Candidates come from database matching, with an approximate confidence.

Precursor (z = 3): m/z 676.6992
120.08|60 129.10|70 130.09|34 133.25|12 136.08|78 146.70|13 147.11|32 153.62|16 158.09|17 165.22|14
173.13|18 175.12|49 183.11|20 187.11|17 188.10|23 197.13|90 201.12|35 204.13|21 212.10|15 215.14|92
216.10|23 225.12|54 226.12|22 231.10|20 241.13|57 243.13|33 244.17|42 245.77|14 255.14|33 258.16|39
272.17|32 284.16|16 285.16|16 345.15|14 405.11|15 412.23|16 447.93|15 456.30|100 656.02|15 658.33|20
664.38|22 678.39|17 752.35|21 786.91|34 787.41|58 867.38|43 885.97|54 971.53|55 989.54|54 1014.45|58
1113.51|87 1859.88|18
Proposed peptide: TRPQMSTVRPGVFN(deam)ALPR, 0.90
PTMs: deamidation on N14; Molecular formula: C88H146N28O25S; Share of listed intensity explained: 33%; Bonds covered: 6 of 17; Measured neutral mass: 2027.076 Da; Order not shown by the fragments: T1-R2, P3-S6, T7-R9, P10-N14, A15-L16
Annotated peaks: {"imm(F)": 120.08, "y1-NH3": 158.09, "y1": 175.12, "b2-NH3": 241.13, "y2-NH3": 255.14, "b2": 258.16, "y2": 272.17, "y4": 456.30, "y12^2": 664.38, "b14^2": 786.91, "b14^2 M+1": 787.41, "y16^2": 885.97, "y9": 971.53}

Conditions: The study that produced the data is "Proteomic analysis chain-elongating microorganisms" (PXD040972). Conditions of this sample: organism: Clostridium kluyveri-dominated enrichment culture; material: cell pellet; medium: mineral medium. Digest: trypsin. Instrument: Q Exactive (fragmentation by HCD).